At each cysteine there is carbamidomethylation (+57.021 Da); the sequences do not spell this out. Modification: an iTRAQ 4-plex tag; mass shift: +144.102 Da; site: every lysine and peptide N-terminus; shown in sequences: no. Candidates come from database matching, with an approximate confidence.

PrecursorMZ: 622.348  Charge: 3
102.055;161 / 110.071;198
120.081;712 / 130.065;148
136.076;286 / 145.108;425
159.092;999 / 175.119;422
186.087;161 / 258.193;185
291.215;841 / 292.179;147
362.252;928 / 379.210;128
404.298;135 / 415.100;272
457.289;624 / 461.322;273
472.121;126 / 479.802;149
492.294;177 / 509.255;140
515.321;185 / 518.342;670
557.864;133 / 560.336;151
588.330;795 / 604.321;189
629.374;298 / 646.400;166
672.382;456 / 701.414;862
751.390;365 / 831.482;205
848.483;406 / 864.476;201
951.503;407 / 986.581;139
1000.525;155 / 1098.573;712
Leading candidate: LAQMLFWGQQGVAK
ID confidence: 0.99
Alternative assignments: none
Molecular formula: C81[13C]6H137N21[15N]2O20S | Explained intensity: 63% | Bond coverage: 11 of 13 | Protein: Protein sel-1 homolog 3 (Sel1l3, Q80TS8) | Precursor neutral mass: 1864.022 Da | Residues whose order the peaks leave open: A2-Q3, G8-Q9
Marked peaks:
mz,ion
120.081,imm F
145.108,cleaved tag
159.092,imm W
186.087,internal GQ
258.193,b1
291.215,y1
362.252,y2
457.289,b3
461.322,y3
518.342,y4
560.336,a4
588.330,b4
629.374,y5-NH3
646.400,y5
701.414,b5
831.482,y7
848.483,b6
1000.525,y8-NH3

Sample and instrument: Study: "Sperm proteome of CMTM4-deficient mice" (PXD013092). The sample was taken from Mus musculus. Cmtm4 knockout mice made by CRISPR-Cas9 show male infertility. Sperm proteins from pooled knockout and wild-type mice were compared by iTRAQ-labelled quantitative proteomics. Experimental condition: material: sperm; itraq mix: Cmtm4 knockout and wild type. Proteins were proteolysed with trypsin. Tandem mass spectra were obtained on Q Exactive.